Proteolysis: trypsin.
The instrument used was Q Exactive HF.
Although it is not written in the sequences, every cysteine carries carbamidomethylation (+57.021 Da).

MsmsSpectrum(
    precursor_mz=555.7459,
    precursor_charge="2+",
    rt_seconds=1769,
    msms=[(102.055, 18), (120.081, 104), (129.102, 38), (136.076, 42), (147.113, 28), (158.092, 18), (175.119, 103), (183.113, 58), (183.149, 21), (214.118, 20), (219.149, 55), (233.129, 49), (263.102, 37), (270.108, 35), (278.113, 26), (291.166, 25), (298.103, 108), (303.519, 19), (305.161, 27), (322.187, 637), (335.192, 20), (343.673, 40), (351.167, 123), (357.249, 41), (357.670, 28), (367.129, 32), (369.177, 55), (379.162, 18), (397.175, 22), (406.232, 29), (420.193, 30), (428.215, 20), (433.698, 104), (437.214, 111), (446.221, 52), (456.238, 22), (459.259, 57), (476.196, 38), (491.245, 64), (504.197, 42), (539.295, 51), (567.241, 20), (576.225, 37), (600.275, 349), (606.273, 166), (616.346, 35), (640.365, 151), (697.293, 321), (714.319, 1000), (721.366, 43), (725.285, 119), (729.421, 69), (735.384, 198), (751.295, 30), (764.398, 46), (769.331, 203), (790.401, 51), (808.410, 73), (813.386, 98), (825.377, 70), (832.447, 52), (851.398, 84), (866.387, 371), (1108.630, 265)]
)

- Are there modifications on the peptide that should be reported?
  Yes. Modification(s): cyclisation to pyroglutamate on the N-terminus.

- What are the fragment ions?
  imm E = 102.055, imm F = 120.081, imm Y = 136.076, y(1)-NH3 = 158.092, y(1) = 175.119, int(VN) = 214.118, int(DF) = 263.102, a(3) = 270.108, int(NY) = 278.113, b(3) = 298.103, y(2)-NH3 = 305.161, y(2) = 322.187, a(4) = 369.177, b(4)-H2O = 379.162, b(4) = 397.175, y(3) = 437.214, y(4) = 600.275, y(5)-NH3 = 697.293, y(5) = 714.319, y(6) = 813.386

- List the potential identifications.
  [-17.0265]-QGEVNYDFR
Confidence: firm
Close rivals: none

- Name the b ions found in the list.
  b3 and b4.

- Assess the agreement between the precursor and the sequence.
  From the calculated m/z, 555.7462, an error of -0.5 ppm follows.